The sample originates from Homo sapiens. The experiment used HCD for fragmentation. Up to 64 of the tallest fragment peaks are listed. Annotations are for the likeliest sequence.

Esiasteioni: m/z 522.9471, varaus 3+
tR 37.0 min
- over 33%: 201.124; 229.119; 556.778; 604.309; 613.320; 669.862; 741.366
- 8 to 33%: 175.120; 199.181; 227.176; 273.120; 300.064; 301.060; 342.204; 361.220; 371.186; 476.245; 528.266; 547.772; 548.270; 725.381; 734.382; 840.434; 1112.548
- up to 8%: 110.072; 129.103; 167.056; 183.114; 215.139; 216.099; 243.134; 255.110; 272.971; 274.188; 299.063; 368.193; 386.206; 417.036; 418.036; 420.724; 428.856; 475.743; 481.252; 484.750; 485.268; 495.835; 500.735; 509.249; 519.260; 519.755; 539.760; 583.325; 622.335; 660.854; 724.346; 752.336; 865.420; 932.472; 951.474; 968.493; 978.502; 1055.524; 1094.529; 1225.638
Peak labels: 110.072: imm. H | 175.120: y1 | 199.181: internal-LL-CO | 201.124: a2 | 215.139: internal-EL-CO | 216.099: internal-SQ | 227.176: internal-LL | 229.119: b2 | 243.134: internal-EL | 255.110: internal-GSQ-H2O | 273.120: internal-GSQ | 274.188: y2 | 342.204: b3 | 361.220: y3 | 371.186: y6++ | 386.206: internal-LGSQ | 420.724: y7++ | 475.743: y8-H2O++ | 476.245: y4 | 484.750: y8++ | 519.260: y9-H2O++ | 519.755: y9-NH3++ | 528.266: y9++ | 547.772: y10-H2O++ | 548.270: y10-H2O++ M+1 | 556.778: y10++ | 604.309: y5 | 613.320: y11++ | 660.854: y12-H2O++ | 669.862: y12++ | 724.346: y6-NH3 | 725.381: y13-H2O++ | 734.382: y13++ | 741.366: y6 | 840.434: y7 | 951.474: y8-NH3 | 968.493: y8 | 1055.524: y9 | 1094.529: y10-H2O | 1112.548: y10 | 1225.638: y11
Top candidate: VELLGSQVHQDSVR (very high, 99%)
Molecular formula: C66H111N21O23 | Calculated monoisotopic mass: 1565.8162 Da | Precursor mass error: +2.1 ppm | Matched intensity: 91% | Cleavages seen: 13 of 13 | Species: Homo sapiens | Observed mass: 1565.819 Da | Stretches of unproven order: none